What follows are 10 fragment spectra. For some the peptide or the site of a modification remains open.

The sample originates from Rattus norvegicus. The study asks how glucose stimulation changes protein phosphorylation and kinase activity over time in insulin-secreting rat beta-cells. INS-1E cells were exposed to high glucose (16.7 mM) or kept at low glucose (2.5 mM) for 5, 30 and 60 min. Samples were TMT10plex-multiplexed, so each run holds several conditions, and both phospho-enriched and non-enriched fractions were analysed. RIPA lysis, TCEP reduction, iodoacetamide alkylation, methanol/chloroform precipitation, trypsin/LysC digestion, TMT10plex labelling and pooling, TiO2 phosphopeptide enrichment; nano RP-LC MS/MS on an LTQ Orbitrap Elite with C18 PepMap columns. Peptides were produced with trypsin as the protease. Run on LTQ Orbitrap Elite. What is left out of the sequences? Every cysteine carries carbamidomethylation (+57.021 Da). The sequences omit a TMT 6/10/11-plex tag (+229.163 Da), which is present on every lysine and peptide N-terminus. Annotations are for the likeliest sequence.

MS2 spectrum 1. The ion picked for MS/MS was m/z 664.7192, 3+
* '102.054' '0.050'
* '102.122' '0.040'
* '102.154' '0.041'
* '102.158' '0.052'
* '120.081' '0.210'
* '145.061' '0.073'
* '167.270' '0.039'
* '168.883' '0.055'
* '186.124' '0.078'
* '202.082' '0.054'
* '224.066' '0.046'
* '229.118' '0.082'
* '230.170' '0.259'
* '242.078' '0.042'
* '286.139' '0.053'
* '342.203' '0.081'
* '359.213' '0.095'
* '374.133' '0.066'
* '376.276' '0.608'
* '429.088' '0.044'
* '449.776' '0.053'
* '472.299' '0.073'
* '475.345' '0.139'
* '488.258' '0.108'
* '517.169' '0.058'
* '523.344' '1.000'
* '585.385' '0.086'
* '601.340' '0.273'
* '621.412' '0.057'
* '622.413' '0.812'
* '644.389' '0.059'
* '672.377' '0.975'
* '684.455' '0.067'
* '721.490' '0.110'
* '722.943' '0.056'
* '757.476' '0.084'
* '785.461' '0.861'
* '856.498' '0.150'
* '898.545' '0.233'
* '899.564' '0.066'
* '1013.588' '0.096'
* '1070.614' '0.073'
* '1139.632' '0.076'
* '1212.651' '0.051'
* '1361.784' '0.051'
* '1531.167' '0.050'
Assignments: 376.276 is y1 | 523.344 is y2 | 622.413 is y3 | 359.213 is b1 | 488.258 is b2 | 601.340 is b3 | 672.377 is b4 | 785.461 is b5 | 898.545 is b6 | 145.061 is internal-GS | 202.082 is internal-SN | 229.118 is internal-LD | 286.139 is internal-LDG | 342.203 is internal-LLD | 374.133 is internal-DGSN | 102.054 is imm E | 120.081 is imm F | 230.170 is intact tag
Top candidate: EELALLDGSNVVFK
Chance of being right: 99%
Other possibilities: none
Mods: only the fixed ones; Intensity explained: 76%; Cleavages seen: 9 of 13; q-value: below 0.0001

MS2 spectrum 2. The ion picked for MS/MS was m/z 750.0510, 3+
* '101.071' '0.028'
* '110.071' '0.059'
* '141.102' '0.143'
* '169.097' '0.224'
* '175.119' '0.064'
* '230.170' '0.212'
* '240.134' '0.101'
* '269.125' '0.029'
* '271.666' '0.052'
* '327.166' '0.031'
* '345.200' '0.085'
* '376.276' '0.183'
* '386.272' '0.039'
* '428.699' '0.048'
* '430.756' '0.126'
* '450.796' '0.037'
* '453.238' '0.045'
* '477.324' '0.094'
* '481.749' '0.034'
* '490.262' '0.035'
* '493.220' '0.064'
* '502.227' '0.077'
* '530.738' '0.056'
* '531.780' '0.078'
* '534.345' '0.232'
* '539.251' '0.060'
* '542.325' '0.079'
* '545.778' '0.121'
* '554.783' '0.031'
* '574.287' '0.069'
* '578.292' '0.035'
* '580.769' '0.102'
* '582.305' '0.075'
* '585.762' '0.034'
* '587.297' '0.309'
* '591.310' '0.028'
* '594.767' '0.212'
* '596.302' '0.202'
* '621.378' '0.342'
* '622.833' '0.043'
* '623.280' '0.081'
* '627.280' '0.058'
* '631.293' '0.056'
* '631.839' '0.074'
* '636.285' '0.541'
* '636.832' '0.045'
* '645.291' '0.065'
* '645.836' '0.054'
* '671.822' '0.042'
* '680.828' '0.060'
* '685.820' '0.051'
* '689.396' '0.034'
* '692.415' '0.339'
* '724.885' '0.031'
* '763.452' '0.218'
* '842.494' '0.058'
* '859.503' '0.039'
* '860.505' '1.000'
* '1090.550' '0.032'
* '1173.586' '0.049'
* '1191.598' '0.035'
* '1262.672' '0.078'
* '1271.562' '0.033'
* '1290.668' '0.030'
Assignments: 376.276 is y1 | 477.324 is y2 | 534.345 is y3 | 621.378 is y4 | 692.415 is y5 | 763.452 is y6 | 860.505 is y7 | 430.756 is y7++ | 386.272 is b1 | 502.227 is b6++ | 530.738 is b7++ | 594.767 is b8++ | 645.291 is b9++ | 842.494 is y7-H2O | 542.325 is b3-H3PO4 | 623.280 is b3-NH3 | 271.666 is b3-H3PO4++ | 689.396 is b4-H3PO4 | 345.200 is b4-H3PO4++ | 428.699 is b5-H2O++ | 453.238 is b6-H3PO4++ | 493.220 is b6-H2O++ | 481.749 is b7-H3PO4++ | 1090.550 is b8-H3PO4 | 545.778 is b8-H3PO4++ | 585.762 is b8-H2O++ | 1191.598 is b9-H3PO4 | 1271.562 is b9-H2O | 596.302 is b9-H3PO4++ | 636.285 is b9-H2O++ | 1290.668 is b10-H3PO4 | 645.836 is b10-H3PO4++ | 685.820 is b10-H2O++ | 141.102 is internal-PA-CO | 169.097 is internal-PA | 240.134 is internal-PAA | 327.166 is internal-PAAS | 101.071 is imm Q | 230.170 is intact tag
Top candidate: RSS[+79.9663]FSEGQTVPAASGTK
Chance of being right: 55%
Other possibilities: RS[+79.9663]SFSEGQTVPAASGTK (prob. 40%)
The site of the modification is ambiguous.

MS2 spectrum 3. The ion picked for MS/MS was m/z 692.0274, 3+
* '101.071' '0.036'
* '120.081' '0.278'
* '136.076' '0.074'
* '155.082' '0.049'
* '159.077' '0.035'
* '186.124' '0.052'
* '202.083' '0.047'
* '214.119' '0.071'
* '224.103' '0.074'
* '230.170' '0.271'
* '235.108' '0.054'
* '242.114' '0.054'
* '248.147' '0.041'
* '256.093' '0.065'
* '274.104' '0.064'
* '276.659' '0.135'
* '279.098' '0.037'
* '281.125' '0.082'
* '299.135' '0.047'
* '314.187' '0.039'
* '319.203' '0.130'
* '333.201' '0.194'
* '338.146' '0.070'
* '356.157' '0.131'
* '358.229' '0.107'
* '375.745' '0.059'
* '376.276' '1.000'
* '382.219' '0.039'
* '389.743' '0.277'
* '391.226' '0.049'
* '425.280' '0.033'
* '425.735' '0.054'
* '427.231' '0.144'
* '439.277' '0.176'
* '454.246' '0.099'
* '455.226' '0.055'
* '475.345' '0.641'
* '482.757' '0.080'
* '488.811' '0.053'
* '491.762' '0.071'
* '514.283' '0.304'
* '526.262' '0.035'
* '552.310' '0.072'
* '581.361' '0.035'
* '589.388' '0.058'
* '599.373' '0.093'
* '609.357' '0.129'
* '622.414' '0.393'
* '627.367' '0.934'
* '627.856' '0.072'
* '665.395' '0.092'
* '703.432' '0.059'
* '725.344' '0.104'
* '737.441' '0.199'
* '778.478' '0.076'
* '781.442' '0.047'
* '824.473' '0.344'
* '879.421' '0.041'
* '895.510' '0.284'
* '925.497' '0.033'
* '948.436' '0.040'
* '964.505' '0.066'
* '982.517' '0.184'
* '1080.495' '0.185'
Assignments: 376.276 is y1 | 475.345 is y2 | 622.414 is y3 | 737.441 is y4 | 824.473 is y5 | 895.510 is y6 | 358.229 is b1 | 725.344 is b4 | 879.421 is b6 | 1080.495 is b9 | 514.283 is b3-H3PO4 | 627.367 is b4-H3PO4 | 781.442 is b6-H3PO4 | 948.436 is b7-H2O | 925.497 is b8-H3PO4 | 982.517 is b9-H3PO4 | 155.082 is internal-PG | 159.077 is internal-AS | 202.083 is internal-GSG | 214.119 is internal-GGV | 224.103 is internal-PGS-H2O | 242.114 is internal-PGS | 256.093 is internal-ASD-H2O | 274.104 is internal-ASD | 299.135 is internal-PGSG | 356.157 is internal-PGSGG | 455.226 is internal-PGSGGV | 101.071 is imm Q | 120.081 is imm F | 230.170 is intact tag
Top candidate: QSS[+79.9663]LPGSGGVASDFVK
Chance of being right: 60%
Other possibilities: QS[+79.9663]SLPGSGGVASDFVK (prob. 40%)
The site of the modification is ambiguous.

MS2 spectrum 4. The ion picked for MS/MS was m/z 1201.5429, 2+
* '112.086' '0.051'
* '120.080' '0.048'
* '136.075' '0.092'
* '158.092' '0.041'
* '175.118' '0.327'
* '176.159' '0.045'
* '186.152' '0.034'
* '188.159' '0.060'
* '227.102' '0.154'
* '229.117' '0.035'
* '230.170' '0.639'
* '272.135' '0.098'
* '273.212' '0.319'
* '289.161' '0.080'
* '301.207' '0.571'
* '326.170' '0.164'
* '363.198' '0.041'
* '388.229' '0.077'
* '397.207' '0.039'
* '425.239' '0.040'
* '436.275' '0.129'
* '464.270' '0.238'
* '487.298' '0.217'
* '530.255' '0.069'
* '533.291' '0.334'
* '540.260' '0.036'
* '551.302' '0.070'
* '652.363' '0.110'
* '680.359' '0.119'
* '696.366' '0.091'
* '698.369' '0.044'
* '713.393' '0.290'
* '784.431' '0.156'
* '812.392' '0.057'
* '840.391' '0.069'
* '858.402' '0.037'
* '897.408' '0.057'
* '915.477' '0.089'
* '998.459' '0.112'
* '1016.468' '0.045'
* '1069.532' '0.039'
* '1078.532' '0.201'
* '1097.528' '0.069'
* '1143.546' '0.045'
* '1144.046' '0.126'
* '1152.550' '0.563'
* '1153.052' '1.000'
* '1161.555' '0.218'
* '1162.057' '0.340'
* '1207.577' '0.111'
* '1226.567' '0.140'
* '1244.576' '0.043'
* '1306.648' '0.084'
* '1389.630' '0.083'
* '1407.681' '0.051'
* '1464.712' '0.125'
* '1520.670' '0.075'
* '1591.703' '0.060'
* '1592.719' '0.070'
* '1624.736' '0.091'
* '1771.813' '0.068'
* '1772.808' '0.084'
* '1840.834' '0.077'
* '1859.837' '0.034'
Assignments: 175.118 is y1 | 289.161 is y2 | 388.229 is y3 | 487.298 is y4 | 713.393 is y6 | 784.431 is y7 | 915.477 is y8 | 1078.532 is y9 | 1207.577 is y10 | 1306.648 is y11 | 1407.681 is y12 | 1464.712 is y13 | 1624.736 is y14 | 1771.813 is y15 | 301.207 is b1 | 464.270 is b2 | 158.092 is y1-NH3 | 272.135 is y2-NH3 | 696.366 is y6-NH3 | 1840.834 is y16-H3PO4 | 533.291 is b3-H3PO4 | 680.359 is b4-H3PO4 | 840.391 is b5-H3PO4 | 897.408 is b6-H3PO4 | 998.459 is b7-H3PO4 | 1097.528 is b8-H3PO4 | 1226.567 is b9-H3PO4 | 1389.630 is b10-H3PO4 | 1520.670 is b11-H3PO4 | 1591.703 is b12-H3PO4 | 273.212 is a1 | 436.275 is a2 | 1152.550 is precursor-H3PO4++ | 227.102 is internal-PE | 229.117 is internal-VE | 326.170 is internal-PEV | 397.207 is internal-APEV | 425.239 is internal-PEVV | 112.086 is imm R-NH3 | 120.080 is imm F | 136.075 is imm Y | 230.170 is intact tag | 1153.052 is precursor-H3PO4++ isotope | 1592.719 is b12-H3PO4 isotope | 1772.808 is y15 isotope
Top candidate: AYS[+79.9663]FCGTVEYMAPEVVNR
Chance of being right: 99%
Other possibilities: none
Mods: phosphorylation on S3; Intensity explained: 84%; Cleavages seen: 16 of 17

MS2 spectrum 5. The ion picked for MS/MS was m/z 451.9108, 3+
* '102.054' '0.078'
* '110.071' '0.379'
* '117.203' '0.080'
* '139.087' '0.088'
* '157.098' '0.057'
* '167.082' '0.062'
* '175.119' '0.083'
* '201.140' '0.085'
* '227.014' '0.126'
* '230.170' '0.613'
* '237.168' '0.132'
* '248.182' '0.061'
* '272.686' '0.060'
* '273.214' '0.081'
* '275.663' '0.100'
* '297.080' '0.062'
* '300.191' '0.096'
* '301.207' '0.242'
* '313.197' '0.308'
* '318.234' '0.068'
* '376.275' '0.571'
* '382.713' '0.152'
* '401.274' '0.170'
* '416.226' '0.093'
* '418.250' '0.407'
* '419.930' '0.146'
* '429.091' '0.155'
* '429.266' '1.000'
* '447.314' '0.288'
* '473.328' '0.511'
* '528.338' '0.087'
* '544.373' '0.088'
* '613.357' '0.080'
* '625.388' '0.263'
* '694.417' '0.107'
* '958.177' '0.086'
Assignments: 376.275 is y1 | 473.328 is y2 | 237.168 is y2++ | 301.207 is b1 | 429.266 is b2 | 613.357 is b4 | 273.214 is a1 | 401.274 is a2 | 230.170 is intact tag
Top candidate: AQPSTS[+79.9663]PK
Chance of being right: 85%
Other possibilities: AQPST[+79.9663]SPK (prob. 10%); AQPS[+79.9663]TSPK (prob. 5%)
The site of the modification is ambiguous.
Mods: phosphorylation on S6; Intensity explained: 48%; Cleavages seen: 5 of 7

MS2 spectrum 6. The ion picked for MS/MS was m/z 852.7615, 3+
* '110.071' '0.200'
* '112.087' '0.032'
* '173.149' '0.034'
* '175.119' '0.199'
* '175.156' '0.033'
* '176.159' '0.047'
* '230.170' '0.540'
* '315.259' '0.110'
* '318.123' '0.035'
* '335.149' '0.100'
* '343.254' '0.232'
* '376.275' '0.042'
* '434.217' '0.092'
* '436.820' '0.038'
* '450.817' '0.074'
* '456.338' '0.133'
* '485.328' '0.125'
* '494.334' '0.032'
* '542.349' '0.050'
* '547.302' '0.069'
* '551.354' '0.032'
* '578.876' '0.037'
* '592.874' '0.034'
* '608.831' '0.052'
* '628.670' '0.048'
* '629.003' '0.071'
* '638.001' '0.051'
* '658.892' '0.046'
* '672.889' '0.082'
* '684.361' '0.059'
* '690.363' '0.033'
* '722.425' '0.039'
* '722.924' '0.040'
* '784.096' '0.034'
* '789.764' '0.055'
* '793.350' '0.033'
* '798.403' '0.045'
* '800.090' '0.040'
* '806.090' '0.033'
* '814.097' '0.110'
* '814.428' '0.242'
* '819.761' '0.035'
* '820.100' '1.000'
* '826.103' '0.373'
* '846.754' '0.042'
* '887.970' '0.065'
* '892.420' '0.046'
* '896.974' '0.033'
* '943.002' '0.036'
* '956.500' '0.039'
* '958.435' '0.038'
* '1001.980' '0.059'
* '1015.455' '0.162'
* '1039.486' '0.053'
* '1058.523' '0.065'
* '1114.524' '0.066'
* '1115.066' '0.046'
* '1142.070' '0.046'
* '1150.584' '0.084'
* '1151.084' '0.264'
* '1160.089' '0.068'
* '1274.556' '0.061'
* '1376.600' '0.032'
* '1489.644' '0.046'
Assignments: 175.119 is y1 | 335.149 is y2 | 434.217 is y3 | 547.302 is y4 | 684.361 is y5 | 798.403 is y6 | 958.435 is y7 | 1015.455 is y8 | 1114.524 is y9 | 1274.556 is y10 | 1489.644 is y12 | 343.254 is b1 | 456.338 is b2 | 450.817 is b4++ | 318.123 is y2-NH3 | 1001.980 is y15-H3PO4++ | 1058.523 is y16-H3PO4++ | 485.328 is b5-H3PO4++ | 542.349 is b6-H3PO4++ | 592.874 is b7-H3PO4++ | 672.889 is b8-H3PO4++ | 722.425 is b9-H3PO4++ | 887.970 is b12-H3PO4++ | 956.500 is b13-H3PO4++ | 315.259 is a1 | 820.100 is precursor-H3PO4+++ | 846.754 is precursor-H2O+++ | 110.071 is imm H | 112.087 is imm R-NH3 | 230.170 is intact tag | 722.924 is b9-H3PO4++ isotope
Top candidate: LISKS[+79.9663]NTCVGCNHLVCR
Chance of being right: 95%
Other possibilities: none
Mods: phosphorylation on S5; Intensity explained: 63%; Cleavages seen: 14 of 16; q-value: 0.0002

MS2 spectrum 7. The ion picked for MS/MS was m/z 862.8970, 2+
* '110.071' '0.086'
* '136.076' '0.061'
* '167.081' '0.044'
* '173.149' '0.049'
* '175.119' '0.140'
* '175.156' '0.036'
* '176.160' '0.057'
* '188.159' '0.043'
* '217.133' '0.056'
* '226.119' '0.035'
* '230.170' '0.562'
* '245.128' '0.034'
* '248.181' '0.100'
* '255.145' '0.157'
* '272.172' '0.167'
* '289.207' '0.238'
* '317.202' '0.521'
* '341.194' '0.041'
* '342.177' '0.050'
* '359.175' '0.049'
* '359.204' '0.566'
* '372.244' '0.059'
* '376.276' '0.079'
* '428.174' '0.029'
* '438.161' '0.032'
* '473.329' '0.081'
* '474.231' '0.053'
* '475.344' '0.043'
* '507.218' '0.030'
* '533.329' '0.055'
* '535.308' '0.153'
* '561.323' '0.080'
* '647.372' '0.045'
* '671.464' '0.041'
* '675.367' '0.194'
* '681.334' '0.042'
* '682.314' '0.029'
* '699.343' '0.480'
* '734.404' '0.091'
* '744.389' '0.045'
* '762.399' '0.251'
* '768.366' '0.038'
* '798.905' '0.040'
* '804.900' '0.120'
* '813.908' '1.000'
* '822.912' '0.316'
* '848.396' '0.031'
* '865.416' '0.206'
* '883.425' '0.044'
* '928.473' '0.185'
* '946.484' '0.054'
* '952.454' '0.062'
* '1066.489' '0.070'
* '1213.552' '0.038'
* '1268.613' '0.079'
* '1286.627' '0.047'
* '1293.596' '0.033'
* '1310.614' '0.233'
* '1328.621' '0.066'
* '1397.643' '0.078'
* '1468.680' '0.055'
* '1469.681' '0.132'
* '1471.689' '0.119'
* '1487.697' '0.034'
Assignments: 175.119 is y1 | 272.172 is y2 | 359.204 is y3 | 474.231 is y4 | 699.343 is y6 | 317.202 is b1 | 561.323 is b3 | 675.367 is b4 | 762.399 is b5 | 255.145 is y2-NH3 | 341.194 is y3-H2O | 342.177 is y3-NH3 | 681.334 is y6-H2O | 682.314 is y6-NH3 | 768.366 is y7-H3PO4 | 865.416 is y8-H3PO4 | 952.454 is y9-H3PO4 | 1066.489 is y10-H3PO4 | 1213.552 is y11-H3PO4 | 1310.614 is y12-H3PO4 | 744.389 is b5-H2O | 928.473 is b7-H3PO4 | 1268.613 is b10-H3PO4 | 289.207 is a1 | 533.329 is a3 | 647.372 is a4 | 734.404 is a5 | 813.908 is precursor-H3PO4++ | 217.133 is internal-PF-CO | 226.119 is internal-PQ | 245.128 is internal-PF | 428.174 is internal-PQDS | 230.170 is intact tag
Top candidate: SPFNSPS[+79.9663]PQDSPR
Chance of being right: 98%
Other possibilities: none
Mods: phosphorylation on S7; Intensity explained: 73%; Cleavages seen: 9 of 12; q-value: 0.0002

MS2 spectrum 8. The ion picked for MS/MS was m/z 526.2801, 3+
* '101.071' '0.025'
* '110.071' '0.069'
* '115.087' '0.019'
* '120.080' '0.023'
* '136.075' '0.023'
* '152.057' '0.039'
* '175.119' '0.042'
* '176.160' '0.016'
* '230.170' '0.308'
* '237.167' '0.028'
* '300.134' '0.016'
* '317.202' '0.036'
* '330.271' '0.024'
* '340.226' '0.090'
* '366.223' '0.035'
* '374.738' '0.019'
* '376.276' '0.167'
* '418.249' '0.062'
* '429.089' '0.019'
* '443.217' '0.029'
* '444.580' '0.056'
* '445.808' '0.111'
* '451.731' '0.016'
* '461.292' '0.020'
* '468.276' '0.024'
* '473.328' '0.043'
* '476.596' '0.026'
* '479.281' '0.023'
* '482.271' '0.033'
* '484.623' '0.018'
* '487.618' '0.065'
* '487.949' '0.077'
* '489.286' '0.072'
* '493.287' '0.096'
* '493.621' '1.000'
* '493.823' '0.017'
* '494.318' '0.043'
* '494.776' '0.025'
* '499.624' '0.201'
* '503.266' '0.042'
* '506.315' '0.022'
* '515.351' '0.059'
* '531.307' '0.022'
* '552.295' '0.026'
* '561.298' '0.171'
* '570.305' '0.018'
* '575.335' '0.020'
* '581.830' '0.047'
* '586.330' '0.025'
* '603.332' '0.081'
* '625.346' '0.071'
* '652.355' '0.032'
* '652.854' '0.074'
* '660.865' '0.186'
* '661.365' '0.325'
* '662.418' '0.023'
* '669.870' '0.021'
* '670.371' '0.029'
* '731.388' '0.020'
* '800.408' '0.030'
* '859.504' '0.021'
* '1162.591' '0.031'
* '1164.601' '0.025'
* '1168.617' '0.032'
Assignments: 376.276 is y1 | 340.226 is y3++ | 317.202 is b1 | 418.249 is b2 | 489.286 is b3 | 603.332 is b4 | 731.388 is b5 | 515.351 is y2-NH3 | 662.418 is y3-NH3 | 374.738 is y4-H3PO4++ | 531.307 is y7-H3PO4++ | 581.830 is y8-H3PO4++ | 800.408 is b6-H3PO4 | 552.295 is b8-H3PO4++ | 461.292 is a3 | 575.335 is a4 | 493.621 is precursor-H3PO4+++ | 101.071 is imm Q | 120.080 is imm F | 230.170 is intact tag
Top candidate: STANQS[+79.9663]FRK
Chance of being right: 99%
Other possibilities: none
Mods: phosphorylation on S6; Intensity explained: 48%; Cleavages seen: 7 of 8; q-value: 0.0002

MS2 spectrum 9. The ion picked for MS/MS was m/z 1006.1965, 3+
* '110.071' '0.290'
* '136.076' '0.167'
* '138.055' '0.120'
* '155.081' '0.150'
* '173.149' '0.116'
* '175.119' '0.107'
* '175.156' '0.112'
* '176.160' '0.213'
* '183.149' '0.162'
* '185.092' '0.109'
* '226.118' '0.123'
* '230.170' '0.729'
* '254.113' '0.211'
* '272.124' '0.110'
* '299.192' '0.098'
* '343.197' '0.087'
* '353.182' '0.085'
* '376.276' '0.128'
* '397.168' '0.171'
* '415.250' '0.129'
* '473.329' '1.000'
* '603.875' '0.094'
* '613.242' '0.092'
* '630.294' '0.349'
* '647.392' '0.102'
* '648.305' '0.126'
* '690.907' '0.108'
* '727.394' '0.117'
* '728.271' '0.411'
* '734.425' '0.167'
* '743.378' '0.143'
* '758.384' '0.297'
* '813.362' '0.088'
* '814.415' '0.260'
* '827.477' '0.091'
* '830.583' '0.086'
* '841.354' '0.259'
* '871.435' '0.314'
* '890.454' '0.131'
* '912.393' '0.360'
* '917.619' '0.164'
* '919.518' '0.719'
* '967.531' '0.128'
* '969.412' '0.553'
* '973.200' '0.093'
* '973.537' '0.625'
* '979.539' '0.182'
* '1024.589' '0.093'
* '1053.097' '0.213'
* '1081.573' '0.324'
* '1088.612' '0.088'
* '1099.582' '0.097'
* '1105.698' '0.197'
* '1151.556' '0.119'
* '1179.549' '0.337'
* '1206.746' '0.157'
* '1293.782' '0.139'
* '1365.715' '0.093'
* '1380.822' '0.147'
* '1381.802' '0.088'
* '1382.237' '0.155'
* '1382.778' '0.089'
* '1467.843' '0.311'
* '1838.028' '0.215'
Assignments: 376.276 is y1 | 473.329 is y2 | 830.583 is y3 | 917.619 is y4 | 1105.698 is y6 | 1206.746 is y7 | 603.875 is y7++ | 1293.782 is y8 | 647.392 is y8++ | 1380.822 is y9 | 690.907 is y9++ | 1467.843 is y10 | 734.425 is y10++ | 827.477 is y12++ | 1838.028 is y14 | 919.518 is y14++ | 1024.589 is y16++ | 1053.097 is y17++ | 1088.612 is y18++ | 397.168 is b1 | 613.242 is b3 | 728.271 is b4 | 841.354 is b5 | 912.393 is b6 | 969.412 is b7 | 1179.549 is b9 | 630.294 is b4-H3PO4 | 743.378 is b5-H3PO4 | 814.415 is b6-H3PO4 | 871.435 is b7-H3PO4 | 1081.573 is b9-H3PO4 | 813.362 is a5 | 1151.556 is a9 | 973.537 is precursor-H3PO4+++ | 155.081 is internal-GP | 185.092 is internal-PS | 226.118 is internal-AGP | 254.113 is internal-PSS-H2O | 272.124 is internal-PSS | 230.170 is intact tag
Top candidate: S[+79.9663]SEDLAGPLPSSVSSSTTSSKPK
Chance of being right: 85%
Other possibilities: SS[+79.9663]EDLAGPLPSSVSSSTTSSKPK (prob. 15%)
The site of the modification is ambiguous.
Mods: phosphorylation on S1; Intensity explained: 75%; Cleavages seen: 17 of 22; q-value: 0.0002

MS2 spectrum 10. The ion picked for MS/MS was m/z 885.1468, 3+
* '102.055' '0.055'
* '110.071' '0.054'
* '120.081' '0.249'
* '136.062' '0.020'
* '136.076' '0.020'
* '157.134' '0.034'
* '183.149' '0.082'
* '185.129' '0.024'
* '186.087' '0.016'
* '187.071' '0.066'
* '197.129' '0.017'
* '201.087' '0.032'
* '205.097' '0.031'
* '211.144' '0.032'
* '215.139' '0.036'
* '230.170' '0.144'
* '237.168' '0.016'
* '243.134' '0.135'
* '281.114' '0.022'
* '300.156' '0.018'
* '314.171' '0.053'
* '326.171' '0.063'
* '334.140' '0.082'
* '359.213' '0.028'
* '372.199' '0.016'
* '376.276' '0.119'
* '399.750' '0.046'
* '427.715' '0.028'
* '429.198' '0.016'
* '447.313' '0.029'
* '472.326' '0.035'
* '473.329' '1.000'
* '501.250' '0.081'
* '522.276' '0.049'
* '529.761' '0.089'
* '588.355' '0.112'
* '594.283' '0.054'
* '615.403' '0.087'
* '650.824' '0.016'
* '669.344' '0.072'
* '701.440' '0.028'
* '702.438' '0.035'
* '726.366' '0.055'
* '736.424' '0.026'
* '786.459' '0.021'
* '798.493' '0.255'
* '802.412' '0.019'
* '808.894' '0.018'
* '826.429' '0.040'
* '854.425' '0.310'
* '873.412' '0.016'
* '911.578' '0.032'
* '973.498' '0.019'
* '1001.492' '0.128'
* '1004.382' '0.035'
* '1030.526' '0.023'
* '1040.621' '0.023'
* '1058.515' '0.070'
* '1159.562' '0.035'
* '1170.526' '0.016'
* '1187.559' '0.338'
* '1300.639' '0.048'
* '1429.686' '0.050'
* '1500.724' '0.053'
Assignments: 376.276 is y1 | 473.329 is y2 | 237.168 is y2++ | 588.355 is y3 | 701.440 is y4 | 798.493 is y5 | 399.750 is y5++ | 911.578 is y6 | 1040.621 is y7 | 359.213 is b1 | 522.276 is b2 | 669.344 is b3 | 726.366 is b4 | 854.425 is b5 | 1001.492 is b6 | 1058.515 is b7 | 1187.559 is b8 | 1300.639 is b9 | 1429.686 is b10 | 1500.724 is b11 | 1170.526 is b8-NH3 | 826.429 is a5 | 973.498 is a6 | 1030.526 is a7 | 1159.562 is a8 | 157.134 is internal-AI-CO | 183.149 is internal-LP-CO | 185.129 is internal-AI | 186.087 is internal-GQ | 187.071 is internal-GE | 201.087 is internal-EA | 205.097 is internal-FG | 211.144 is internal-LP | 215.139 is internal-EI-CO | 243.134 is internal-EI | 300.156 is internal-GEI | 314.171 is internal-IEA | 326.171 is internal-PID | 334.140 is internal-FGE | 429.198 is internal-GEIE | 102.055 is imm E | 120.081 is imm F | 136.076 is imm Y | 230.170 is intact tag
Top candidate: EYFGQFGEIEAIELPIDPK
Chance of being right: 99%
Other possibilities: none
Mods: only the fixed ones; Intensity explained: 85%; Cleavages seen: 18 of 18; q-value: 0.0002